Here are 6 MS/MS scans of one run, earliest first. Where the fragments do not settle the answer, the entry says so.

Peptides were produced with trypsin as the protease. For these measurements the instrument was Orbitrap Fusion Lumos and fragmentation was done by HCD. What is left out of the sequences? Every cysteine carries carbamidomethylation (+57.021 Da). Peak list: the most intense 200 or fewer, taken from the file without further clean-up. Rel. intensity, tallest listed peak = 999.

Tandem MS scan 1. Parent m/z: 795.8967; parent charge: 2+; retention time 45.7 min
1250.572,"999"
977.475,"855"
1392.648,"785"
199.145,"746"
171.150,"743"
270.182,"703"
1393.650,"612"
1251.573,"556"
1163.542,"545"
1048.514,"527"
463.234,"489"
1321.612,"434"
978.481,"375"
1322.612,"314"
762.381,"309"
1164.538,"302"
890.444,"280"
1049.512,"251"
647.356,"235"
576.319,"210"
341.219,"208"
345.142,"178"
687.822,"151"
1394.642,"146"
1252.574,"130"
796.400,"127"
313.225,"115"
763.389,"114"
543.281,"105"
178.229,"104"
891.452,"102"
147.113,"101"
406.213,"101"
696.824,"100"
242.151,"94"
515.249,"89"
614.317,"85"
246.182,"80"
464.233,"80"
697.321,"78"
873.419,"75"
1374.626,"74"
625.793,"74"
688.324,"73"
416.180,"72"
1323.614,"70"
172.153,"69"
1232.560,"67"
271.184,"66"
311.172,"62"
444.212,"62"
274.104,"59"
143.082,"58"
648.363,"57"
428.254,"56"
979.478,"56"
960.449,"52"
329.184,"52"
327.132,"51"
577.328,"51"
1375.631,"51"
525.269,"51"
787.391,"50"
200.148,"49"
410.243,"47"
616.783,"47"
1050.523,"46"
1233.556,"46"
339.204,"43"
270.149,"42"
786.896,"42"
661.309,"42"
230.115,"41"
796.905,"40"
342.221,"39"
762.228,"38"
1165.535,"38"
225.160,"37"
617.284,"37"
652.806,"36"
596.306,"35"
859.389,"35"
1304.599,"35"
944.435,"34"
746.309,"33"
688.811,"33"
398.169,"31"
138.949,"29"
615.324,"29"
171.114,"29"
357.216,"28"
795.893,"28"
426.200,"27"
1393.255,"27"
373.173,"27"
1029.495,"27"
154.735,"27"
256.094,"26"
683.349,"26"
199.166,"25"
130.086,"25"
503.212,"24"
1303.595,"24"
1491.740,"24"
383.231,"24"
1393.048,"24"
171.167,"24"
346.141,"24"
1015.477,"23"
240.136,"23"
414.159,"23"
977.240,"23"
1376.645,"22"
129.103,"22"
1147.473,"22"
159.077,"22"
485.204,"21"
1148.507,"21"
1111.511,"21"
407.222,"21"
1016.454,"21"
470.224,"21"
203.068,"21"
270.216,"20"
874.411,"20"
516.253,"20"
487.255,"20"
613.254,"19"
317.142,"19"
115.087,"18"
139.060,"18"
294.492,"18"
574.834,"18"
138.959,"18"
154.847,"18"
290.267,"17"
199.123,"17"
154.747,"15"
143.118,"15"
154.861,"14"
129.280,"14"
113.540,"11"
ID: VVAASDASQDALGCVK
Confidence: confident
Runners-up: none found
Formula: C65H111N19O25S
Monoisotopic mass: 1589.7719 Da
Mass error: +4.4 ppm
Bonds covered: 14 of 15
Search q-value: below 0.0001
Annotated peaks: 115.087 = int(AA-CO); 129.103 = y(1)-H2O; 130.086 = y(1)-NH3; 143.082 = int(AA); 143.118 = int(VA-CO); 147.113 = y(1); 159.077 = int(AS); 171.114 = int(VA); 171.150 = a(2); 172.153 = a(2) isotope; 199.145 = b(2); 200.148 = b(2) isotope; 203.068 = int(SD); 230.115 = int(AAS); 242.151 = int(VAA); 246.182 = y(2); 256.094 = int(ASD-H2O); 270.182 = b(3); 271.184 = b(3) isotope; 274.104 = int(ASD); 313.225 = a(4); 329.184 = int(VAAS); 341.219 = b(4); 342.221 = b(4) isotope; 345.142 = int(AASD); 406.213 = y(3); 410.243 = b(5)-H2O; 428.254 = b(5); 463.234 = y(4); 464.233 = y(4) isotope; 525.269 = b(6)-H2O; 543.281 = b(6); 576.319 = y(5); 596.306 = b(7)-H2O; 614.317 = b(7); 615.324 = b(7) isotope; 616.783 = y(12)-H2O++; 617.284 = y(12)-H2O++ isotope; 625.793 = y(12)++; 647.356 = y(6); 648.363 = y(6) isotope; 661.309 = y(13)++; 687.822 = y(14)-H2O++; 688.324 = y(14)-H2O++ isotope; 696.824 = y(14)++; 697.321 = y(14)++ isotope; 762.381 = y(7); 763.389 = y(7) isotope; 786.896 = precursor-H2O++; 787.391 = precursor-H2O++ isotope; 795.893 = precursor++; 873.419 = y(8)-NH3; 890.444 = y(8); 891.452 = y(8) isotope; 944.435 = b(10); 960.449 = y(9)-NH3; 977.475 = y(9); 978.481 = y(9) isotope; 979.478 = y(9) 2nd isotope; 1015.477 = b(11); 1048.514 = y(10); 1049.512 = y(10) isotope; 1050.523 = y(10) 2nd isotope; 1163.542 = y(11); 1164.538 = y(11) isotope; 1165.535 = y(11) 2nd isotope; 1232.560 = y(12)-H2O; 1233.556 = y(12)-H2O isotope; 1250.572 = y(12); 1251.573 = y(12) isotope; 1252.574 = y(12) 2nd isotope; 1303.595 = y(13)-H2O; 1304.599 = y(13)-H2O isotope; 1321.612 = y(13); 1322.612 = y(13) isotope; 1323.614 = y(13) 2nd isotope; 1374.626 = y(14)-H2O; 1375.631 = y(14)-H2O isotope; 1376.645 = y(14)-H2O 2nd isotope; 1392.648 = y(14); 1393.650 = y(14) isotope; 1394.642 = y(14) 2nd isotope

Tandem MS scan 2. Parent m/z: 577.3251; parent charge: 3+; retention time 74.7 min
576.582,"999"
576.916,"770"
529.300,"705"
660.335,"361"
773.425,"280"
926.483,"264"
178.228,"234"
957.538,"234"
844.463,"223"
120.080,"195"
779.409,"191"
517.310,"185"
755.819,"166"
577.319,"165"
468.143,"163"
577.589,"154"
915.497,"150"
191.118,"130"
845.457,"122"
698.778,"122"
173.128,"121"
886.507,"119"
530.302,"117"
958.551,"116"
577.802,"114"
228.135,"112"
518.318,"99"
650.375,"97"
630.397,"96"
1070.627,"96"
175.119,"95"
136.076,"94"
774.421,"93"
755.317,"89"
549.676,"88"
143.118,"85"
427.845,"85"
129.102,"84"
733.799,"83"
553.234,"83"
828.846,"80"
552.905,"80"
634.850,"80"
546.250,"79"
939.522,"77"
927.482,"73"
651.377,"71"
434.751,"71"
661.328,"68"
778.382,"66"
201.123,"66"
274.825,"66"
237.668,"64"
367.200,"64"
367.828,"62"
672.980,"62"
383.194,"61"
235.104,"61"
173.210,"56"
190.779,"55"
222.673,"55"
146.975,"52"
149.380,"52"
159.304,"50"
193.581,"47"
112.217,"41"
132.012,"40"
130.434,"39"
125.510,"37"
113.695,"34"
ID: LKEVFPTAALMPGVEK
Confidence: probable
Runners-up: none found
Formula: C80H132N18O22S
Monoisotopic mass: 1728.9484 Da
Mass error: +2.9 ppm
Bonds covered: 5 of 15
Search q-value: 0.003
Annotated peaks: 120.080 = imm(F); 129.102 = y(1)-H2O; 383.194 = int(PGVE); 434.751 = b(8)-H2O++; 529.300 = y(5); 530.302 = y(5) isotope; 660.335 = y(6); 773.425 = y(7); 844.463 = y(8); 886.507 = b(8); 915.497 = y(9); 957.538 = b(9); 1070.627 = b(10)

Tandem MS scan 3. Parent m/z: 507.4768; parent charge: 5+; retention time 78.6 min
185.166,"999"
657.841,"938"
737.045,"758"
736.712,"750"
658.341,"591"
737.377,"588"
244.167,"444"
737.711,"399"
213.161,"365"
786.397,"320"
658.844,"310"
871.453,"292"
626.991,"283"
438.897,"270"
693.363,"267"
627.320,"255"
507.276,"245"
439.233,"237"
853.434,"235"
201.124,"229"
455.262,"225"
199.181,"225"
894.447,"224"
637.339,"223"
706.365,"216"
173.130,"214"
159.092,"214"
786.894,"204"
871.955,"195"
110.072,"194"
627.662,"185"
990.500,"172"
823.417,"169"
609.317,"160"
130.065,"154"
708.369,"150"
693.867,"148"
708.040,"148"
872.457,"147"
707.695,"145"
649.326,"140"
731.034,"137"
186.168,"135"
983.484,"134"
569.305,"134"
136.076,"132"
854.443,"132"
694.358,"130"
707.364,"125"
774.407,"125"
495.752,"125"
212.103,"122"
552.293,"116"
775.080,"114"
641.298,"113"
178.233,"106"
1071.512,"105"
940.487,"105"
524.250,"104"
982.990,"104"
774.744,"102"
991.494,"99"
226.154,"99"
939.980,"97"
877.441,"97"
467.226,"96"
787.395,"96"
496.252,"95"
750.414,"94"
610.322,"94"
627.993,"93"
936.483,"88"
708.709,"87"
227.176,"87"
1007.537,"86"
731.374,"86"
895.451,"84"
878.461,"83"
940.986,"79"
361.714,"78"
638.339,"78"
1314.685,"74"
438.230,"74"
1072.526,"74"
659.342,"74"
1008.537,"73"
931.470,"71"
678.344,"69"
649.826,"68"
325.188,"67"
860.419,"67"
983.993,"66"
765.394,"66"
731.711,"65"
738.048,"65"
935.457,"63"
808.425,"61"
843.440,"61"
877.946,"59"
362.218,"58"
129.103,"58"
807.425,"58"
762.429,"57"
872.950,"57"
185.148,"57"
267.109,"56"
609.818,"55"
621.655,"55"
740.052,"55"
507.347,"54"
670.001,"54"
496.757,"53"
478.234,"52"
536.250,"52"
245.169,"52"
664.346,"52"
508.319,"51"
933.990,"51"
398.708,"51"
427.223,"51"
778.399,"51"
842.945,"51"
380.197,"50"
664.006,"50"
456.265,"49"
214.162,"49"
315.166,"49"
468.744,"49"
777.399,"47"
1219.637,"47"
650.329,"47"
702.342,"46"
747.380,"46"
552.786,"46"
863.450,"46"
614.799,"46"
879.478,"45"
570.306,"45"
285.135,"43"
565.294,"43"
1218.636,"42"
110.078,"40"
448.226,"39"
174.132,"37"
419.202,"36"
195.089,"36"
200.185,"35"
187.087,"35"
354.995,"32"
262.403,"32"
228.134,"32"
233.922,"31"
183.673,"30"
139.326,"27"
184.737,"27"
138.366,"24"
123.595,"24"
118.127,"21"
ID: VLLSLEHGLWAPNLHFHNPNPK
Confidence: confident
Runners-up: none found
Formula: C119H177N33O29
Monoisotopic mass: 2532.3390 Da
Mass error: +3.4 ppm
Bonds covered: 17 of 21
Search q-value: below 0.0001
Annotated peaks: 110.072 = imm(H); 129.103 = y(1)-H2O; 159.092 = imm(W); 173.130 = int(LS-CO); 174.132 = int(LS-CO) isotope; 185.166 = a(2); 186.168 = a(2) isotope; 195.089 = int(HG); 199.181 = int(LL-CO); 200.185 = int(LL-CO) isotope; 201.124 = int(LS); 212.103 = int(PN); 213.161 = b(2); 214.162 = b(2) isotope; 226.154 = y(2)-H2O; 227.176 = int(LL); 228.134 = y(4)++; 244.167 = y(2); 245.169 = y(2) isotope; 267.109 = int(EH); 285.135 = int(HF); 325.188 = int(PNL); 380.197 = int(LEH); 427.223 = y(7)++; 438.230 = y(4)-NH3; 438.897 = y(11)+++; 439.233 = y(11)+++ isotope; 455.262 = y(4); 456.265 = y(4) isotope; 467.226 = int(SLEH); 495.752 = y(8)++; 496.252 = y(8)++ isotope; 496.757 = y(8)++ 2nd isotope; 552.293 = y(9)++; 569.305 = y(5); 570.306 = y(5) isotope; 609.317 = y(10)++; 609.818 = y(10)++ isotope; 626.991 = y(16)+++; 627.320 = y(16)+++ isotope; 649.326 = y(11)-NH3++; 649.826 = y(11)-NH3++ isotope; 650.329 = y(11)-NH3++ 2nd isotope; 657.841 = y(11)++; 658.341 = y(11)++ isotope; 658.844 = y(11)++ 2nd isotope; 659.342 = y(11)++ 3rd isotope; 670.001 = y(17)+++; 693.363 = y(12)++; 693.867 = y(12)++ isotope; 706.365 = y(6); 707.364 = y(6) isotope; 736.712 = y(19)+++; 737.045 = y(19)+++ isotope; 737.377 = y(19)+++ 2nd isotope; 737.711 = y(19)+++ 3rd isotope; 774.407 = y(20)+++; 774.744 = y(20)+++ isotope; 775.080 = y(20)+++ 2nd isotope; 786.397 = y(13)++; 786.894 = y(13)++ isotope; 787.395 = y(13)++ 2nd isotope; 842.945 = y(14)++; 843.440 = y(14)++ isotope; 853.434 = y(7); 854.443 = y(7) isotope; 871.453 = y(15)++; 871.955 = y(15)++ isotope; 872.457 = y(15)++ 2nd isotope; 931.470 = y(16)-NH3++; 939.980 = y(16)++; 940.487 = y(16)++ isotope; 940.986 = y(16)++ 2nd isotope; 990.500 = y(8); 1314.685 = y(11)

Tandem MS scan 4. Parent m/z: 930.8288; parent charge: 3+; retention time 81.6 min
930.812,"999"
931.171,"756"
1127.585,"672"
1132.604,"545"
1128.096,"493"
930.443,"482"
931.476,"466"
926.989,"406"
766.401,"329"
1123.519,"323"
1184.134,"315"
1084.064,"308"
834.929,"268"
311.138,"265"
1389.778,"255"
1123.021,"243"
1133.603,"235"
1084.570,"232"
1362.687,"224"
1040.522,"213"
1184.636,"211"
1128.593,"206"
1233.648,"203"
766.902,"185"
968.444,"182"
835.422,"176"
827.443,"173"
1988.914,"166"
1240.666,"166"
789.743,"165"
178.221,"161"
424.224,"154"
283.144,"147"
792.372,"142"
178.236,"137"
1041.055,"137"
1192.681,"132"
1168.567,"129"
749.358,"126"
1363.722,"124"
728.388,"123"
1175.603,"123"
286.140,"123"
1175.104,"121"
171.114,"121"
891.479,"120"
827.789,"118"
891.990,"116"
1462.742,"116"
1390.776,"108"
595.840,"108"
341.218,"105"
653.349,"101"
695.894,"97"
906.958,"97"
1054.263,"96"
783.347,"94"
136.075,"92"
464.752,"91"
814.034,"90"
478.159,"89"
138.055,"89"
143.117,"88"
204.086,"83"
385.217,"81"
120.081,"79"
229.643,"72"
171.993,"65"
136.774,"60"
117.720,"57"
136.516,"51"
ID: YFLLSSQVALHPEYREDLAALQAR
Confidence: probable
Runners-up: none found
Formula: C127H196N34O37
Monoisotopic mass: 2789.4501 Da
Mass error: +5.2 ppm
Bonds covered: 9 of 23
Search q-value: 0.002
Annotated peaks: 120.081 = imm(F); 136.075 = imm(Y); 283.144 = a(2); 311.138 = b(2); 424.224 = b(3); 653.349 = y(11)++; 766.401 = y(13)++; 766.902 = y(13)++ isotope; 827.443 = y(22)+++; 834.929 = y(14)++; 891.479 = y(15)++; 926.989 = y(16)++; 1084.064 = y(19)++; 1084.570 = y(19)++ isotope; 1127.585 = y(20)++; 1128.096 = y(20)++ isotope; 1128.593 = y(20)++ 2nd isotope; 1175.104 = y(21)-H2O++; 1175.603 = y(21)-H2O++ isotope; 1184.134 = y(21)++; 1184.636 = y(21)++ isotope; 1240.666 = y(22)++
Probable co-eluting peptide: LDGLVETPTGYIESLPR (2+), giving 286.140 = b(3); 728.388 = b(7); 1132.604 = y(10); 1233.648 = y(11); 1362.687 = y(12)

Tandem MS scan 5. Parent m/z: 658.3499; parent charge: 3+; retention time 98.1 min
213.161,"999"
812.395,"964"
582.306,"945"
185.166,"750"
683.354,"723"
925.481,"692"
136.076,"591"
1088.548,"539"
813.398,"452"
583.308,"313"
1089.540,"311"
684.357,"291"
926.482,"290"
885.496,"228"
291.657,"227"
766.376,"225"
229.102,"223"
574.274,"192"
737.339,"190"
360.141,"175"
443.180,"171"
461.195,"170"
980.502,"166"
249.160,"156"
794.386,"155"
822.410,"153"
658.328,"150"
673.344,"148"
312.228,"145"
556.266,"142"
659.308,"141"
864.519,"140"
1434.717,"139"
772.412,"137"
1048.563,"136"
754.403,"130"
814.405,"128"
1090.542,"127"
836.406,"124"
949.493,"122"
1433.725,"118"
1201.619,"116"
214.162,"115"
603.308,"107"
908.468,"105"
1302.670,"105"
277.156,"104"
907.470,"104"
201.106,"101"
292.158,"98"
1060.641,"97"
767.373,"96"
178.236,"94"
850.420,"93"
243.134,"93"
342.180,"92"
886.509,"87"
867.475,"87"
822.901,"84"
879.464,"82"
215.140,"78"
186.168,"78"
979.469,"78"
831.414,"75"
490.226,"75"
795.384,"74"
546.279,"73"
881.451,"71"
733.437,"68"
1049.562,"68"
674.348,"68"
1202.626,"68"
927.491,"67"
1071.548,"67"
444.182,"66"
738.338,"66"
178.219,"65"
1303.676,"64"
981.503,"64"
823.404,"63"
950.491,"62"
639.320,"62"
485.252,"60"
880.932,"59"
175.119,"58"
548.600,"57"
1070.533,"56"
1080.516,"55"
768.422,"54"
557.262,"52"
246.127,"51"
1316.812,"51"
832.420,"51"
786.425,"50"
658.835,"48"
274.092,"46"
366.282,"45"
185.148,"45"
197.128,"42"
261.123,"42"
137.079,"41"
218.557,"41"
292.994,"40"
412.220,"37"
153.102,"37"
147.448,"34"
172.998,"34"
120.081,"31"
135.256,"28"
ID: VIVPMMTLYLETPYFR
Confidence: confident
Runners-up: none found
Formula: C94H145N19O23S2
Monoisotopic mass: 1972.0202 Da
Mass error: +3.9 ppm
Bonds covered: 12 of 15
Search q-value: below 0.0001
Annotated peaks: 120.081 = imm(F); 136.076 = imm(Y); 137.079 = imm(Y) isotope; 175.119 = y(1); 185.166 = a(2); 186.168 = a(2) isotope; 197.128 = int(VP); 201.106 = int(PM-CO); 213.161 = b(2); 214.162 = b(2) isotope; 215.140 = int(TL); 229.102 = int(PM); 243.134 = y(3)++; 249.160 = int(LY-CO); 261.123 = int(PY); 277.156 = int(LY); 291.657 = y(4)++; 292.158 = y(4)++ isotope; 312.228 = b(3); 342.180 = y(5)++; 360.141 = int(PMM); 485.252 = y(3); 574.274 = int(PMMTL); 582.306 = y(4); 583.308 = y(4) isotope; 683.354 = y(5); 684.357 = y(5) isotope; 737.339 = int(PMMTLY); 738.338 = int(PMMTLY) isotope; 754.403 = b(7)-H2O; 772.412 = b(7); 794.386 = y(6)-H2O; 795.384 = y(6)-H2O isotope; 812.395 = y(6); 813.398 = y(6) isotope; 814.405 = y(6) 2nd isotope; 822.410 = y(13)-H2O++; 822.901 = y(13)-NH3++; 823.404 = y(13)-NH3++ isotope; 831.414 = y(13)++; 885.496 = b(8); 907.470 = y(7)-H2O; 908.468 = y(7)-H2O isotope; 925.481 = y(7); 926.482 = y(7) isotope; 927.491 = y(7) 2nd isotope; 1048.563 = b(9); 1049.562 = b(9) isotope; 1070.533 = y(8)-H2O; 1088.548 = y(8); 1201.619 = y(9); 1202.626 = y(9) isotope; 1302.670 = y(10); 1303.676 = y(10) isotope; 1433.725 = y(11); 1434.717 = y(11) isotope

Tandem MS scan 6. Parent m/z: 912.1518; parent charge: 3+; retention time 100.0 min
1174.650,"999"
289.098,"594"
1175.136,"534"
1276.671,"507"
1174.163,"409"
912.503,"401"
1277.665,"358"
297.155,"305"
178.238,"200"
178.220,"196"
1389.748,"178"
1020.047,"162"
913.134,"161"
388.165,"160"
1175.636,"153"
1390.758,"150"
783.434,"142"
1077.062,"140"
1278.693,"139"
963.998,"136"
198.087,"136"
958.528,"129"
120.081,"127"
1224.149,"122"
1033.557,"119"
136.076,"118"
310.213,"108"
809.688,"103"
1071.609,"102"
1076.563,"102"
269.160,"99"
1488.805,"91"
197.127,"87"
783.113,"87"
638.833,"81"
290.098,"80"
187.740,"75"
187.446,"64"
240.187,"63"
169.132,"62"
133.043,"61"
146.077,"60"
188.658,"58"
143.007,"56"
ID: AGCVPVIIADSYVLPFSEVLDWKR
Confidence: possible
Runners-up: none found
Annotated peaks: 120.081 = imm(F); 133.043 = imm(C(cam)); 136.076 = imm(Y); 289.098 = b(3); 310.213 = int(PVI); 388.165 = b(4); 638.833 = y(10)++; 1276.671 = y(10); 1277.665 = y(10) isotope; 1389.748 = y(11); 1390.758 = y(11) isotope; 1488.805 = y(12)